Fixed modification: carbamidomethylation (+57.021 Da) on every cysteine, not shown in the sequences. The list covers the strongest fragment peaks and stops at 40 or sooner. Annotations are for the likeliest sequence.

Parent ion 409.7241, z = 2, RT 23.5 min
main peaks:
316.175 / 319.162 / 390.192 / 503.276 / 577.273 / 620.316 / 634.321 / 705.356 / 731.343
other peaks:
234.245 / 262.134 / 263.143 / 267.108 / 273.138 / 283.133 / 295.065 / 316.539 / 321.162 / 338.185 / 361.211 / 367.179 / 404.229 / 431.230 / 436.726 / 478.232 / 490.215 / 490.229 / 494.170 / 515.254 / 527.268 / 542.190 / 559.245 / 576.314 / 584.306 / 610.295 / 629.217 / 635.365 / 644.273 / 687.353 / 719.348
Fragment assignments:
503.276	y5
634.321	y6
705.356	y7
390.192	y4
319.162	y3
316.175	b3
687.353	y7-H2O
Potential peptides:
- LAMIAGDK	very strong
Mods: none
Chemical formula: C35H63N9O11S
Calculated monoisotopic mass: 817.4368 Da
Precursor error: -3.8 ppm
Explained intensity: 56%
Protein: DUF885 domain-containing protein (CCNA_03382, A0A0H3CCY9)
Position in protein: 117-124
Order not shown by the fragments: G6-K8

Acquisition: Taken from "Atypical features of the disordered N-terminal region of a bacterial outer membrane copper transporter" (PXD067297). Species sampled: Caulobacter vibrioides NA1000. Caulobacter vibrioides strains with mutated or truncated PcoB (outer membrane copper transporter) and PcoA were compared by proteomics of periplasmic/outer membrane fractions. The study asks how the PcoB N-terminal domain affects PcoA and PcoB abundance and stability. Conditions of this sample: strain: NA1000; medium: PYE. The peptides result from digestion with trypsin. For these measurements the instrument was timsTOF Pro.